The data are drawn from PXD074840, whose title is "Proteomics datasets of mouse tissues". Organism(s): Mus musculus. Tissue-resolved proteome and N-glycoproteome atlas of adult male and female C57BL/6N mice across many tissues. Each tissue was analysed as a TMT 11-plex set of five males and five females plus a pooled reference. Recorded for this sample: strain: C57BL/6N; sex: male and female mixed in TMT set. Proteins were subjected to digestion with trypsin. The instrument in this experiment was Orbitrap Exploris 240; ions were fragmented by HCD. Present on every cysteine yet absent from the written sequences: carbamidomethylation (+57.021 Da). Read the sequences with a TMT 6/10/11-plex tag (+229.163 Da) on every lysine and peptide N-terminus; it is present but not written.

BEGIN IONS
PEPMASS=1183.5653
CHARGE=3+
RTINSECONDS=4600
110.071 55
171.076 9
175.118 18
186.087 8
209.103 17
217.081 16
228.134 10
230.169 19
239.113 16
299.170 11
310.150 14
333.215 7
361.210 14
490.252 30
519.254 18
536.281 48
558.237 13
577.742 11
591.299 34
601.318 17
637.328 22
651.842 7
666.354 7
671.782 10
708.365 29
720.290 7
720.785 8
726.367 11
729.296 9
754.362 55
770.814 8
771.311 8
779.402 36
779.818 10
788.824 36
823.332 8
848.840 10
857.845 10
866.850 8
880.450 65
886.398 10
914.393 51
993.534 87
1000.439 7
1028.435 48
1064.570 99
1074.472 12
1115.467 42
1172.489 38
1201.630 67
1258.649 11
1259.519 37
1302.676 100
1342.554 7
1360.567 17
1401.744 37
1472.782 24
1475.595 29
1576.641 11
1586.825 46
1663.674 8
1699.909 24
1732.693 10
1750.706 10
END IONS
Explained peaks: y1 (175.118), y4 (536.281), y5 (637.328), y6 (708.365), y7 (779.402), y8 (880.450), y9 (993.534), y10 (1064.570), y11 (1201.630), y11(2+) (601.318), y12 (1302.676), y12(2+) (651.842), y13 (1401.744), y14 (1472.782), y15 (1586.825), y16 (1699.909), b1 (361.210), b2 (490.252), b3 (591.299), b4 (754.362), b5 (914.393), b6 (1028.435), b7 (1115.467), b8 (1172.489), b9 (1259.519), b10 (1360.567), b11 (1475.595), b12 (1576.641), b13 (1663.674), b14 (1750.706), y4-17 (519.254), b10-18 (1342.554), b14-18 (1732.693), a1 (333.215), a4 (726.367), a5 (886.398), a6 (1000.439), int NA (186.087), int HA (209.103), int TD (217.081), int IN (228.134), int TH (239.113), int INA (299.170), int THA (310.150), immonium H (110.071), tag ion (230.169)
Matches:
1. METYCNSGSTDTSSVINAVTHALTAATPYTR (prob. 99%)
Modified residues: only the fixed ones; Chemical formula: C146[13C]4H239N40[15N]O54S2; Monoisotopic mass: 3547.6762 Da; Error: -0.6 ppm; Bond coverage: 28 of 30; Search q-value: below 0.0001; Protein: D-beta-hydroxybutyrate dehydrogenase, mitochondrial (Bdh1, Q80XN0); Precursor neutral mass: 3547.674 Da; Order taken from the database: P28-T30